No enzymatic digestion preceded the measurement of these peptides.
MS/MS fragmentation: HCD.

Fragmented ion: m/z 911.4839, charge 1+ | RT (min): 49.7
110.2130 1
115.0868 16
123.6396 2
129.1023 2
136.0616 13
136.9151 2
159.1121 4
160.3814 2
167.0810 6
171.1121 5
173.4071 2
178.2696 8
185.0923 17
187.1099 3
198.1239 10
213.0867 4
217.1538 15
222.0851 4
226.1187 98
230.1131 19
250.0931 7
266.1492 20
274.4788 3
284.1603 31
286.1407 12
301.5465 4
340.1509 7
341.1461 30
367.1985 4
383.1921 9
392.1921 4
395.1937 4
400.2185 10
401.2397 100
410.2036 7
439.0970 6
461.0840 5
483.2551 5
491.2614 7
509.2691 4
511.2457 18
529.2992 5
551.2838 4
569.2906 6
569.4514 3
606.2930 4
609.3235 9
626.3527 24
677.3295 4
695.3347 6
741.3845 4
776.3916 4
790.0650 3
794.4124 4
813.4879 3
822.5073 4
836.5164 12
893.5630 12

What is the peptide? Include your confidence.
AVDPQPSVV
Conf.: 0.99

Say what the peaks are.
171.1121 = b2+ | 217.1538 = y2+ | 266.1492 = internal PSV-H2O | 284.1603 = internal PSV | 286.1407 = b3+ | 341.1461 = internal DPQ | 383.1921 = b4+ | 401.2397 = y4+ | 410.2036 = internal PQPS | 483.2551 = a5+ | 509.2691 = internal PQPSV | 511.2457 = b5+ | 529.2992 = y5+ | 609.3235 = y6-NH3+ | 626.3527 = y6+ | 677.3295 = b7-H2O+ | 695.3347 = b7+ | 741.3845 = y7+ | 776.3916 = b8-H2O+ | 794.4124 = b8+

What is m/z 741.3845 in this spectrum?
m/z: 741.3845 | Ion: y7+ | Description: the last 7 residues (DPQPSVV), charge 1+

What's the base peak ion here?
At m/z 401.2397: y4+, corresponding to the last 4 residues (PSVV), charge 1+.

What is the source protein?
Perilipin-2 (PLIN2, Q99541), residues 5 to 13.